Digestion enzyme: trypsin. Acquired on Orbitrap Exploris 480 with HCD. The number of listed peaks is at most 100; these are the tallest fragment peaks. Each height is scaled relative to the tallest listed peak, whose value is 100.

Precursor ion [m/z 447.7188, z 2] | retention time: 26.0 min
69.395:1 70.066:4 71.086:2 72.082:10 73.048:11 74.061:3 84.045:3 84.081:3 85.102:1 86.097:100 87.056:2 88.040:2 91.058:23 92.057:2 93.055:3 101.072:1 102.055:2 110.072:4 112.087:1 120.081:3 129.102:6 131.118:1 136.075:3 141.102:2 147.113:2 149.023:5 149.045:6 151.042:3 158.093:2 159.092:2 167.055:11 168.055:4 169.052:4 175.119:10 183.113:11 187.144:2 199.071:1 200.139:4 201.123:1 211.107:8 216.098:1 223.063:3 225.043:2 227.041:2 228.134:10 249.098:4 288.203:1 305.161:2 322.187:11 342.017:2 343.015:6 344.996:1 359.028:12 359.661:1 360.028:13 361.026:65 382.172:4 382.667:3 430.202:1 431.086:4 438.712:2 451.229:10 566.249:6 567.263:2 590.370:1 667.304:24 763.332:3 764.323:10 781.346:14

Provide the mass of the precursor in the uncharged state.
The calculation (m/z − 1.00728) × 2 returns 893.423 Da.

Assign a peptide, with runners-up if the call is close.
LNTDEFR 0.99

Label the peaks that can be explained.
74.06 → immonium T
84.05 → immonium E-H2O
86.10 → immonium L/I
87.06 → immonium N
88.04 → immonium D
102.06 → immonium E
112.09 → immonium R-NH3
120.08 → immonium F
158.09 → y1-NH3+
175.12 → y1+
200.14 → a2+
211.11 → b2-NH3+
216.10 → internal-NT
228.13 → b2+
305.16 → y2-NH3+
322.19 → y2+
382.17 → y6-H2O++
382.67 → y6-NH3++
438.71 → precursor-H2O++
451.23 → y3+
667.30 → y5+
763.33 → y6-H2O+
764.32 → y6-NH3+
781.35 → y6+

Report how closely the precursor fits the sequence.
The m/z should be 447.7194 in theory, so the error is -1.4 ppm.

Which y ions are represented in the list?
y1, y2, y3, y5 and y6.

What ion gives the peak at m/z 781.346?
The peak at m/z 781.346 comes from y6+, that is, the last 6 residues (NTDEFR), charge 1+.